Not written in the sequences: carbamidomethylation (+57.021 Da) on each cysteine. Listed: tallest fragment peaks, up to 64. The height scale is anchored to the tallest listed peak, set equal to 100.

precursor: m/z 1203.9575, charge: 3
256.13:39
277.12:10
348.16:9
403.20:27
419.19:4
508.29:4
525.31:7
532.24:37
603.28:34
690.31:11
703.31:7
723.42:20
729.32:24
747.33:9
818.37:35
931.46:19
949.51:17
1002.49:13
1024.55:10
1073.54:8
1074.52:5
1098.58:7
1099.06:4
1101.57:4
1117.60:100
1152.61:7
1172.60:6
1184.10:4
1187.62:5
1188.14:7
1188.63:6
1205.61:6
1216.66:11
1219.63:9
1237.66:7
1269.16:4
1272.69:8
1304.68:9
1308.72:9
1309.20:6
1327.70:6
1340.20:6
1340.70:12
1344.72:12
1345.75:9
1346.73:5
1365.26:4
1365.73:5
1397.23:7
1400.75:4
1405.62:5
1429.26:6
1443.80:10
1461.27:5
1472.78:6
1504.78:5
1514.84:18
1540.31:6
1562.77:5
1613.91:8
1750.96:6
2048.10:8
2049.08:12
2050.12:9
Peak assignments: 1117.60 -> y11, 256.13 -> b3, 532.24 -> b5, 818.37 -> b9, 603.28 -> b6, 403.20 -> b4, 729.32 -> b8-H2O, 723.42 -> y7, 931.46 -> b10, 1514.84 -> y15, 949.51 -> y9, 1002.49 -> b11, 1340.70 -> y27(2+) isotope, 1344.72 -> y13, 690.31 -> b7, 1216.66 -> y12, 277.12 -> int(FE), 1024.55 -> y20(2+), 1443.80 -> y14, 348.16 -> int(AFE), 1304.68 -> y26(2+), 1219.63 -> y24(2+), 747.33 -> b8, 2048.10 -> y20, 1613.91 -> y16, 1073.54 -> b12, 525.31 -> y5, 1172.60 -> b13, 1327.70 -> y13-NH3, 1340.20 -> y27(2+), 1750.96 -> y17, 1562.77 -> b17, 1269.16 -> y25(2+), 419.19 -> int(AAFE), 1184.10 -> y23(2+), 508.29 -> y5-NH3
Match: [+42.0106]-AAAFEASGALAAVATAM[+15.9949]PAEHVAVQVPAPEPTPGPVR
Confidence: confident, 99%
Mods: acetylation on the N-terminus and oxidation on M17; Formula: C160H253N43O50S; Matched intensity: 76%; Backbone bonds with an ion: 23 of 36; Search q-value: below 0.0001; Protein: Probable ATP-dependent RNA helicase DDX20 (DDX20, Q9UHI6); Taxon: Homo sapiens; Neutral mass: 3608.851 Da; Residues whose order the peaks leave open: A1-A3, T15-M17, P18-E20, P27-A28, P29-E30, P31-T32, P33-R37

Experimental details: In terms of species, the sample is from Homo sapiens. The proteins had been digested by trypsin. Which instrument and fragmentation? Q Exactive HF and HCD.